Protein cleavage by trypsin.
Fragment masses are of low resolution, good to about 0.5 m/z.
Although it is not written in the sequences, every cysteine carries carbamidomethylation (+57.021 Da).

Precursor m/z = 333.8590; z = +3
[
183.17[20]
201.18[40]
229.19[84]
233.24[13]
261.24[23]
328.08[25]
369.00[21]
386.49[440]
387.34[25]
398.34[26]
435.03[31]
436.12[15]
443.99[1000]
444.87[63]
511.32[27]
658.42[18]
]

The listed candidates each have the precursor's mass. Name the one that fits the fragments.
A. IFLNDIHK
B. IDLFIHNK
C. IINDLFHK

Answer B: IDLFIHNK. b and y ions that find a matching peak: 2 for A, 7 for B and 2 for C.

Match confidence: 0.99
Explained peaks:
- 443.99: y7²⁺
- 386.49: y6²⁺
- 229.19: b2
- 201.18: a2
- 435.03: y7-H2O²⁺
- 511.32: y4
- 398.34: y3
- 328.08: precursor-H2O³⁺
- 261.24: y2
- 658.42: y5